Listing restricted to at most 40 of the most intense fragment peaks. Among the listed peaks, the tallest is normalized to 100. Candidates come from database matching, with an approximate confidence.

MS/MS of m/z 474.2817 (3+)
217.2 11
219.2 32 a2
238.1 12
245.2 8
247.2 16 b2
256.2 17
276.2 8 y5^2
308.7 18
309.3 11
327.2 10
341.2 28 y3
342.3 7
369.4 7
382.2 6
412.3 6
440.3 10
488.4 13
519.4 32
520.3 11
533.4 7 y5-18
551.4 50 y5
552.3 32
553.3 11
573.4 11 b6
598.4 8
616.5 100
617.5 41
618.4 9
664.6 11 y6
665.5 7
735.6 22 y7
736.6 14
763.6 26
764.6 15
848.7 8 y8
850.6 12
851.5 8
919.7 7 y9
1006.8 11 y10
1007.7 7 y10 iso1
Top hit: FVAPSAIALPLHGK - confident, 99%
Monoisotopic mass: 1419.8238 Da | Backbone bonds with an ion: 8 of 13 | Residues whose order the peaks leave open: F1-V2, A3-P4, P10-L11, H12-K14

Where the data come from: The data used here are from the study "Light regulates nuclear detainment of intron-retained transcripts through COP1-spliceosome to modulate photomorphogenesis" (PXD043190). Sample organism: Arabidopsis thaliana. Conditions of this sample: genotype: DCS4 overexpression (Flag tag); treatment: immunoprecipitation bait DCS4 (Flag tag). Protein digestion was performed with trypsin. Acquisition: HCD on Orbitrap Fusion. Expect fragment mass errors of up to 0.5 m/z.